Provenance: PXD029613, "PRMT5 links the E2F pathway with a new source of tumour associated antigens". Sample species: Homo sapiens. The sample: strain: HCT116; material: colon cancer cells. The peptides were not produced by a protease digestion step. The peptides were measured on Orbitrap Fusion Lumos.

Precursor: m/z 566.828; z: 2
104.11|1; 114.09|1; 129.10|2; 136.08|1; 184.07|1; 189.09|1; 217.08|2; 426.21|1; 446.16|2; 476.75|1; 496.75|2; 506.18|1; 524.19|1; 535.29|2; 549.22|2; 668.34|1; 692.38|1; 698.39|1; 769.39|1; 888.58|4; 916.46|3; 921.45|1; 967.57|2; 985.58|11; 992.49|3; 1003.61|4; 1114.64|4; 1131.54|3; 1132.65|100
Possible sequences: {"EDRVVVIRF": 0.90}
Molecular formula: C51H85N15O14; Calculated monoisotopic mass: 1131.6400 Da; Cleavages seen: 4 of 8; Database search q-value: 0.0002; Source protein: Thioredoxin-like protein 4A (TXNL4A, P83876); Taxon: Homo sapiens; Observed mass: 1131.641 Da
Peak labels: 217.08 is a(2), 698.39 is b(6), 888.58 is y(7), 967.57 is b(8), 985.58 is y(8)-H2O, 1003.61 is y(8), 1132.65 is precursor